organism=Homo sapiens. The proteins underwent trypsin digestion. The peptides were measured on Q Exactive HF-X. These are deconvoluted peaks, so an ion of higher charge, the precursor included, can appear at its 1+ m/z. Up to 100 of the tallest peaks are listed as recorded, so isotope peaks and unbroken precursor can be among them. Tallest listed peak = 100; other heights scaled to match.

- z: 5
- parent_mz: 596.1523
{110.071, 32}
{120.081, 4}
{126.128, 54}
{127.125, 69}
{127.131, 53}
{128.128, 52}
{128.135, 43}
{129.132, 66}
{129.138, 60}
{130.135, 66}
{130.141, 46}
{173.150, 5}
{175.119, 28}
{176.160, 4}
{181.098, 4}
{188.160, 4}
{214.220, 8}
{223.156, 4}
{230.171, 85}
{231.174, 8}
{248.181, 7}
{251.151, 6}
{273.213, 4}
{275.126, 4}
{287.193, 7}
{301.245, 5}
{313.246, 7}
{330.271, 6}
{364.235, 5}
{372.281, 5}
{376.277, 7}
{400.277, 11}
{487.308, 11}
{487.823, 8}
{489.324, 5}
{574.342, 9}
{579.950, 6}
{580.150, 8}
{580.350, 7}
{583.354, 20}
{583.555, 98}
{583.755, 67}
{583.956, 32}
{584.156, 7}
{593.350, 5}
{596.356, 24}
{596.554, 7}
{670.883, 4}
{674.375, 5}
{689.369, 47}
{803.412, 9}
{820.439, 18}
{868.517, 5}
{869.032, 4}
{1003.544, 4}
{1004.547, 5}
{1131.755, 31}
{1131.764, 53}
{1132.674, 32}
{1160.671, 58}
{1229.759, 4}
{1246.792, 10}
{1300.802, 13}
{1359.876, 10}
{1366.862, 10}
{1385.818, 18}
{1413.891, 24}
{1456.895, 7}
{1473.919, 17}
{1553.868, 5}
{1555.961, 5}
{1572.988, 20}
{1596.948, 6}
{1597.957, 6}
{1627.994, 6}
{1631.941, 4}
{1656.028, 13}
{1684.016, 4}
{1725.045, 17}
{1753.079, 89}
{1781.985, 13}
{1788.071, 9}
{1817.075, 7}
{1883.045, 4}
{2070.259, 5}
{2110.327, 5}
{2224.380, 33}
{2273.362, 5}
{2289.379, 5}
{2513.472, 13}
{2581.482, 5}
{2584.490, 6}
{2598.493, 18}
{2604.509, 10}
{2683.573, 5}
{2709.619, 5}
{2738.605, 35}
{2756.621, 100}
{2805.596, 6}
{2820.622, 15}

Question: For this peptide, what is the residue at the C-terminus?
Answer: Arginine (R)

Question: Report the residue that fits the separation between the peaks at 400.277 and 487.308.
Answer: The step is 87.031; serine (S) has residue mass 87.032 and matches it.

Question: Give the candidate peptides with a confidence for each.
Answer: [TMT6plex]-GLSSDNK[TMT6plex]PM[Oxidation]VNLDK[TMT6plex]LK[TMT6plex]ER
Assignment confidence: confident, 99%

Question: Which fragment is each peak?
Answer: 126.128 -> reporter ion; 127.125 -> reporter ion; 127.131 -> reporter ion; 128.128 -> reporter ion; 128.135 -> reporter ion; 129.132 -> reporter ion; 129.138 -> reporter ion; 130.135 -> reporter ion; 130.141 -> reporter ion; 175.119 -> y1; 230.171 -> whole tag; 231.174 -> whole tag 13C; 287.193 -> b1; 372.281 -> a2; 400.277 -> b2; 487.308 -> b3; 574.342 -> b4; 583.354 -> precursor-CH4SO^5; 689.369 -> b5; 803.412 -> b6; 1131.764 -> y5; 1132.674 -> a7; 1160.671 -> b7; 1229.759 -> y6-NH3; 1246.792 -> y6; 1359.876 -> y7; 1456.895 -> y8-NH3; 1473.919 -> y8; 1553.868 -> b11-CH4SO; 1555.961 -> y9-NH3; 1572.988 -> y9; 1656.028 -> y10-CH4SO; 1753.079 -> y11-CH4SO; 1781.985 -> b13-CH4SO; 1817.075 -> y11; 2110.327 -> y12-CH4SO; 2224.380 -> y13-CH4SO; 2513.472 -> y16-CH4SO

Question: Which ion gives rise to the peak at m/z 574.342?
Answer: The peak at m/z 574.342 is b4: the first 4 residues (GLSS), charge 1+.

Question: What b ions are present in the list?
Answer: b1, b2, b3, b4, b5, b6 and b7.

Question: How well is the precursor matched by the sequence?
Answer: Calculated m/z: 596.1523; error: +0.1 ppm.